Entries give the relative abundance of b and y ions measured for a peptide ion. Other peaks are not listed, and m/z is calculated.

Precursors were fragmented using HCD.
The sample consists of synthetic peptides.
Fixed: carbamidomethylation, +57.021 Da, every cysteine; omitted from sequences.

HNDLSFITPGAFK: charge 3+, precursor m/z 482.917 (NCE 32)
147.11; 100 <y1> | 252.11; 160 <b2> | 260.15; 290 <y5 2+> | 284.13; 20 <b5 2+> | 294.18; 190 <y2> | 310.67; 40 <y6 2+> | 365.22; 60 <y3> | 367.14; 240 <b3> |
422.24; 180 <y4> | 464.73; 60 <b8 2+> | 480.22; 200 <b4> | 519.29; 999 <y5> | 567.25; 290 <b5> | 620.34; 509 <y6> | 714.32; 480 <b6> | 733.42; 150 <y7> |
827.40; 100 <b7> | 880.49; 30 <y8>

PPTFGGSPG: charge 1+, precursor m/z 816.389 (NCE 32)
173.09; 310 <y2> | 195.11; 120 <b2> | 296.16; 519 <b3> | 443.23; 290 <b4> | 500.25; 160 <b5> | 521.24; 80 <y6> | 557.27; 260 <b6> | 644.30; 999 <b7> |
719.34; 400 <y8>

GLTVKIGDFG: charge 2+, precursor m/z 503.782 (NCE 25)
171.11; 350 <b2> | 223.11; 200 <y2> | 272.16; 200 <b3> | 338.13; 20 <y3> | 371.23; 30 <b4> | 395.16; 20 <y4> | 418.73; 270 <y8 2+> | 466.27; 50 <b9 2+> |
475.27; 10 <y9 2+> | 499.32; 20 <b5> | 508.24; 100 <y5> | 612.41; 50 <b6> | 636.34; 609 <y6> | 669.43; 30 <b7> | 735.40; 430 <y7> | 784.46; 310 <b8> |
836.45; 999 <y8> | 931.52; 20 <b9>

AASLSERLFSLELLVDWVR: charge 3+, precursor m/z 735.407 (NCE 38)
143.08; 200 <b2> | 175.12; 839 <y1> | 230.11; 190 <b3> | 274.19; 150 <y2> | 460.27; 999 <y3> | 575.29; 509 <y4> | 588.32; 60 <b11 2+> | 674.36; 899 <y5> |
715.37; 150 <b7> | 787.45; 829 <y6> | 828.46; 140 <b8> | 888.00; 90 <y14 2+> | 900.53; 509 <y7> | 931.51; 360 <y15 2+> | 975.53; 200 <b9> | 1029.57; 290 <y8> |
1031.57; 360 <y17 2+> | 1062.56; 310 <b10> | 1142.66; 80 <y9> | 1175.64; 200 <b11> | 1229.69; 140 <y10> | 1304.68; 509 <b12> | 1417.77; 100 <b13>

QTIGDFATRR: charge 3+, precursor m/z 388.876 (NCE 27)
175.12; 50 <y1> | 230.11; 10 <b2> | 325.69; 450 <y5 2+> | 383.20; 500 <y6 2+> | 411.71; 999 <y7 2+> | 432.27; 10 <y3> | 468.26; 460 <y8 2+> | 495.75; 20 <b9 2+> |
518.78; 120 <y9 2+>

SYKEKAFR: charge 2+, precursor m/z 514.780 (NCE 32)
175.12; 180 <y1> | 251.10; 80 <b2> | 322.19; 80 <y2> | 389.73; 639 <y6 2+> | 393.22; 250 <y3> | 471.26; 210 <y7 2+> | 508.24; 130 <b4> | 521.32; 460 <y4> |
650.36; 999 <y5> | 778.46; 739 <y6>